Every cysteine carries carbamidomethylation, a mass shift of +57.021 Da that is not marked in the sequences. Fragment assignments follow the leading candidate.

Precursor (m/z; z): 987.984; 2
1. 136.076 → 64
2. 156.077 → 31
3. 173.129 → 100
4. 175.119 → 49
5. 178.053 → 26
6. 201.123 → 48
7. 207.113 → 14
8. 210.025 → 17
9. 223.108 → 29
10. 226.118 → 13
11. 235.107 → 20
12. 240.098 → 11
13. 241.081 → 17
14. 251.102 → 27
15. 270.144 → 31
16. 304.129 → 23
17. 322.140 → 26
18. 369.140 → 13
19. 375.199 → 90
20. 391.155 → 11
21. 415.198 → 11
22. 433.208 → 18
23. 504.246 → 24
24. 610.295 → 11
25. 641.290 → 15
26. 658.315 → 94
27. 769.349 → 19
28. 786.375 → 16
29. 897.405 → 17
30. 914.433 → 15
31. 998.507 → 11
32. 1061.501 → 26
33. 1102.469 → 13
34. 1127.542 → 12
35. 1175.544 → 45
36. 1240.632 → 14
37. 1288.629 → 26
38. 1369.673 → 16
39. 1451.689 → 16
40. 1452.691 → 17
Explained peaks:
175.12: y1 +R
610.30: y5
998.51: y8 +QLF
1127.54: y9 +E
1240.63: y10 +L
1369.67: y11 +E
1452.69: b12
322.14: a3
136.08: immonium Y
First choice: TM[+15.9949]TQKELEQLFSQYGR
Confidence in the match: probable
Other contenders: none found
Formula: C85H135N23O29S
Calculated mass: 1973.9517 Da
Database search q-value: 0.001
Neutral mass: 1973.953 Da

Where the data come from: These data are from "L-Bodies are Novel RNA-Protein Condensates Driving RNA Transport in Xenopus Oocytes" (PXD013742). Derived from Xenopus laevis. The sample: material: oocyte lysate, cross-linked, size-exclusion void-volume fractions; time: stage II oocyte. Proteolytic enzyme: trypsin. The mass spectrometer was Q Exactive.